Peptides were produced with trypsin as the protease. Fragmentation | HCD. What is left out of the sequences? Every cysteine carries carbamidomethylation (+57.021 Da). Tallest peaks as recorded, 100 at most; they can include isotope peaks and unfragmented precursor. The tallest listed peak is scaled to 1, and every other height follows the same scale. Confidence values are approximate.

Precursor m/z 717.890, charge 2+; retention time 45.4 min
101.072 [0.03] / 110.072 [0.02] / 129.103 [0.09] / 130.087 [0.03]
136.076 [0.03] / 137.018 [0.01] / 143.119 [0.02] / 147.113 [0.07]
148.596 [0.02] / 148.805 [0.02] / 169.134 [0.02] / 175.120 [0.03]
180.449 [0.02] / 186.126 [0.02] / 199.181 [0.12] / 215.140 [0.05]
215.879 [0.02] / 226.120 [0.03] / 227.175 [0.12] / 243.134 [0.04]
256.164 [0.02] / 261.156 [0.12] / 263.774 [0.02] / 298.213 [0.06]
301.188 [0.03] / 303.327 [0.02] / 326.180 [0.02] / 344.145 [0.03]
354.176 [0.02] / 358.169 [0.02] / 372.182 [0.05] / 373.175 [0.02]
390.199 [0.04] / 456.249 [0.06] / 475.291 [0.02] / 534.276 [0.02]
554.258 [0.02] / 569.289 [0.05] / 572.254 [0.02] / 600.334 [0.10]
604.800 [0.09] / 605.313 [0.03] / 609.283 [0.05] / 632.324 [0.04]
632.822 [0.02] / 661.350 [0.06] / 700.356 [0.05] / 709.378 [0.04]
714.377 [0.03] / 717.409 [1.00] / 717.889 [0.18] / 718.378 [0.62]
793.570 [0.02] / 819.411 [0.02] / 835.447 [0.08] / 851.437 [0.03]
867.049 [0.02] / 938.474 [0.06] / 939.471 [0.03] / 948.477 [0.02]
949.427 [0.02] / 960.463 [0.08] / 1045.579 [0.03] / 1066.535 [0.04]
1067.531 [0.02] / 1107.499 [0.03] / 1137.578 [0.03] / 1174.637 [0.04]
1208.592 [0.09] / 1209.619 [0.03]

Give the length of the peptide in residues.
The peptide has 13 residues.

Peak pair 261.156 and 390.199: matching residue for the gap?
The residue matching the gap of 129.043 is glutamate (E), residue mass 129.043.

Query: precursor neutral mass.
First m/z − 1.00728, then × 2: 1433.765 Da.

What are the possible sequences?
ILAAQSHNPIENK
ID confidence: 99%

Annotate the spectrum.
717.89 (parent++), 227.18 (b2+), 261.16 (y2+), 199.18 (a2+), 600.33 (y5+), 1208.59 (y11+), 604.80 (y11++), 129.10 (y1-H2O+), 835.45 (b8+), 147.11 (y1+), 298.21 (b3+), 938.47 (y8+), 661.35 (y12++), 372.18 (y3-H2O+), 569.29 (y10++), 215.14 (internal-IE-CO), 1174.64 (b11+), 243.13 (internal-IE), 390.20 (y3+), 709.38 (parent-NH3++), 1066.54 (y9+), 1137.58 (y10+), 714.38 (y6+), 939.47 (y8+ 13C), 851.44 (y7+), 130.09 (y1-NH3+), 101.07 (immonium Q), 1045.58 (b10+), 1067.53 (y9+ 13C), 373.18 (y3-NH3+), 110.07 (immonium H), 256.16 (internal-LAA)

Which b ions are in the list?
b2, b3, b8, b10 and b11.

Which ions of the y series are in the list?
y1, y2, y3, y5, y6, y7, y8, y9, y10, y11 and y12.